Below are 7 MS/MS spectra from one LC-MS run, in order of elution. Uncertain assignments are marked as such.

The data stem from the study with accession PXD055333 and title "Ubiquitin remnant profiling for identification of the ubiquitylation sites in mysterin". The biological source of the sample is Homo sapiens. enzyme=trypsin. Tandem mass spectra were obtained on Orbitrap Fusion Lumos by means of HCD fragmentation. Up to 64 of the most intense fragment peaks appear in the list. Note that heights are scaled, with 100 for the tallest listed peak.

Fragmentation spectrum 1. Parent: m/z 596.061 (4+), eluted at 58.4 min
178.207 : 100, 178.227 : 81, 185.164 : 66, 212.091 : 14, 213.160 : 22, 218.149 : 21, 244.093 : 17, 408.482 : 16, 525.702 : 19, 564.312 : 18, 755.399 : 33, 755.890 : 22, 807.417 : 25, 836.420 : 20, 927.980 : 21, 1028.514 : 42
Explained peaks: 218.149 -> y2 +AK, 1028.514 -> y9, 927.980 -> y16 2+, 213.160 -> b2 +LV, 185.164 -> a2, 244.093 -> internal GDA
Candidates, best first: {"LVGDAAK[+114.0429]SQAALNPHNTVFDAK": "uncertain, 60%"}

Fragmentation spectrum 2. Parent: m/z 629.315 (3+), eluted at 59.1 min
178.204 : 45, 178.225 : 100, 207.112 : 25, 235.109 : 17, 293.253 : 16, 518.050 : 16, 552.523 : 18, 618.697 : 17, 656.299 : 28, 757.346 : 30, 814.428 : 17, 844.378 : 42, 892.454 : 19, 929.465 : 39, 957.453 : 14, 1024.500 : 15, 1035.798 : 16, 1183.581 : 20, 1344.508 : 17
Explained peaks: 656.299 -> y6, 757.346 -> y7 +T, 844.378 -> y8 +S, 929.465 -> b7
Candidates, best first: {"LPK[+114.0429]DFVDLSTGEDAHK": "probable, 90%"}
Calculated mass: 1884.9218 Da
Species: Homo sapiens

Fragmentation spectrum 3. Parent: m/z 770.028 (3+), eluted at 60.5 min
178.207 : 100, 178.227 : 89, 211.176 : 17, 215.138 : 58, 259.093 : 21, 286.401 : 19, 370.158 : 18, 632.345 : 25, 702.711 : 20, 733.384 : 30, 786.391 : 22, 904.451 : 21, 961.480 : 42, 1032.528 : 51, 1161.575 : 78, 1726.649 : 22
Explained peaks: 632.345 -> y4, 733.384 -> y5 +T, 961.480 -> y7 +DL, 1032.528 -> y8 +A, 1161.575 -> y9 +E, 215.138 -> a2, 259.093 -> internal EE
Candidates, best first: {"EIEEESETTVEADLTDK[+114.0429]QK": "probable, 85%"}
Calculated mass: 2307.0602 Da
Species: Homo sapiens

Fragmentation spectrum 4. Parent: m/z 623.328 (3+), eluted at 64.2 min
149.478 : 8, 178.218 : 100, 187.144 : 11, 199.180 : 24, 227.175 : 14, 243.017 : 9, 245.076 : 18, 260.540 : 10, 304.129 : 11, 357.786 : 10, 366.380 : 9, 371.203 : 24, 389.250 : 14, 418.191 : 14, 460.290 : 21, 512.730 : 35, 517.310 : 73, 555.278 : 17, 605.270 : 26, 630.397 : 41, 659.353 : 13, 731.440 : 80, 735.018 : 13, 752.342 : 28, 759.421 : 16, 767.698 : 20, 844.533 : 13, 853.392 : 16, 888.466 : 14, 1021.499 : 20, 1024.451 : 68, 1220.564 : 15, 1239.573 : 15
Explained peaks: 389.250 -> y2 +K[+114.0429]K, 460.290 -> y3 +A, 517.310 -> y4 +G, 630.397 -> y5 +L, 731.440 -> y6 +T, 844.533 -> y7 +L, 605.270 -> b5, 752.342 -> b6 +F, 853.392 -> b7 +T, 1024.451 -> b9 +NG, 512.730 -> b9 2+, 418.191 -> b7-H2O 2+, 1220.564 -> b11-H2O, 371.203 -> internal GAK[+114.0429]
Candidates, best first: {"DREGFFTNGLTLGAK[+114.0429]K": "favoured, 80%", "DREGFFTNGLTLGAKK[+114.0429]": "outside chance, 15%"}
These differ only in where the modification sits.
Species: Homo sapiens

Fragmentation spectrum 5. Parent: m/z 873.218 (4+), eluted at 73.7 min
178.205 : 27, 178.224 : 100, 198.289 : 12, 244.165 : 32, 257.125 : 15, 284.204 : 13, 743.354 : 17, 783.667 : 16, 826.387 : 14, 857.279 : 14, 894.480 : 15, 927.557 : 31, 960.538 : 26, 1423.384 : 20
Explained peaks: 244.165 -> y2 +PK, 927.557 -> y8, 960.538 -> y16 2+, 743.354 -> b6
Candidates, best first: {"VMQQQQQTTQQQLPQK[+114.0429]VQAQVIQETIVPK": "uncertain, 60%"}

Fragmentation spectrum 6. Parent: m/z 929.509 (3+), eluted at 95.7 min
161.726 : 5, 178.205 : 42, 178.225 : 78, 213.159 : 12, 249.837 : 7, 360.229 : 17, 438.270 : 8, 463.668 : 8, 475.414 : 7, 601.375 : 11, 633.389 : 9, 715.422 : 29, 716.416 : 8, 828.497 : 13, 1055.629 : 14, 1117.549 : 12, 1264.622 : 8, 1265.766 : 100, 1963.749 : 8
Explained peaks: 828.497 -> y7, 1055.629 -> y9 +NL, 1265.766 -> y11 +PL, 633.389 -> y11 2+, 213.159 -> b2 +VI, 360.229 -> b3 +F, 601.375 -> b5 +LQ, 715.422 -> b7 +GG, 1117.549 -> b11, 1264.622 -> b12 +F, 438.270 -> internal PLNL
Candidates, best first: {"VIFLQGGGC[+57.0215]GQFSAVPLNLIGLK[+114.0429]AGR": "probable, 90%"}
Calculated mass: 2785.5061 Da
Species: Homo sapiens

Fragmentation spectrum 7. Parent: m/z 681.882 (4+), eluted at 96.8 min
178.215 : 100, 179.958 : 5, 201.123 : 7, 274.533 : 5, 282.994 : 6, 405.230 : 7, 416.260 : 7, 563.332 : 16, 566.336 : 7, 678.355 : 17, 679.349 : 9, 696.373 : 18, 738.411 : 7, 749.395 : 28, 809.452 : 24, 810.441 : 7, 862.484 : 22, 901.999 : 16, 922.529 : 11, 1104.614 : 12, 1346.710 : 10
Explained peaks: 416.260 -> y4, 563.332 -> y5 +F, 678.355 -> y6 +D, 749.395 -> y7 +A, 862.484 -> y8 +L, 1104.614 -> y9 +K[+114.0429], 901.999 -> y16 2+, 696.373 -> b6, 809.452 -> b7 +L, 405.230 -> b7 2+, 922.529 -> b8 +L, 679.349 -> b6-NH3, 566.336 -> b10-H2O 2+, 201.123 -> a2
Candidates, best first: {"DLKPQNLLINTEGAIK[+114.0429]LADFGLAR": "probable, 90%"}
Calculated mass: 2723.4970 Da
Species: Homo sapiens